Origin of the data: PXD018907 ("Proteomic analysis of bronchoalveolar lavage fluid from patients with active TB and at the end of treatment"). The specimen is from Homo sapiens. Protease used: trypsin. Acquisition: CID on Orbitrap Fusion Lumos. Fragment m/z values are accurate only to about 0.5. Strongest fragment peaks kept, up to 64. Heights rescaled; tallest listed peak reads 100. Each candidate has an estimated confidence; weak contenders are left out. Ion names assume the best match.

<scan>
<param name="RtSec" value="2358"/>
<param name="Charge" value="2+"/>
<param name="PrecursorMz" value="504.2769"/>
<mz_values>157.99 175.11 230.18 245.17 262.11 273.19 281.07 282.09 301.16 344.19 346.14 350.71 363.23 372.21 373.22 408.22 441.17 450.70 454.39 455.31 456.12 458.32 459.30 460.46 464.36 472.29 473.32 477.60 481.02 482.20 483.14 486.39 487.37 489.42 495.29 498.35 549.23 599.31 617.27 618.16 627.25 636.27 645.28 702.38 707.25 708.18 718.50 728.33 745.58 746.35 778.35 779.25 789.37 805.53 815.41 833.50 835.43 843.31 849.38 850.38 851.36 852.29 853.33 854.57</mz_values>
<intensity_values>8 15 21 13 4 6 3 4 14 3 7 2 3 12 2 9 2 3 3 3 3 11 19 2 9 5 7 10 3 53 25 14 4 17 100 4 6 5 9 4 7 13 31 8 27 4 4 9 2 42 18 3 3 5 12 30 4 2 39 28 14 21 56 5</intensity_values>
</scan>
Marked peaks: 175.11 -> y1 +R, 262.11 -> y2 +S, 363.23 -> y3 +T, 549.23 -> y4 +W, 636.27 -> y5 +S, 707.25 -> y6 +A, 301.16 -> b1 +(+229.16)-A, 372.21 -> b2 +A, 459.30 -> b3 +S, 645.28 -> b4 +W, 746.35 -> b5 +T, 833.50 -> b6 +S, 157.99 -> y1-NH3, 245.17 -> y2-NH3, 346.14 -> y3-NH3, 441.17 -> b3-H2O, 627.25 -> b4-H2O, 728.33 -> b5-H2O, 815.41 -> b6-H2O, 273.19 -> a1, 344.19 -> a2, 495.29 -> precursor-H2O 2+, 373.22 -> b2 M+1, 460.46 -> b3 M+1, 708.18 -> y6 M+1
Proposed sequence: (+229.16)-AASWTSR
How sure: confident, 99%
PTMs: a TMT 6/10/11-plex tag on the N-terminus | Elemental formula: C41[13C]4H71N12[15N]O13 | Monoisotopic mass: 1006.5399 Da | Share of listed intensity explained: 47% | Bond coverage: 6 of 6 | Measured neutral mass: 1006.539 Da | Cleavage: one end was not made by the enzyme | Residues the ladder does not order: none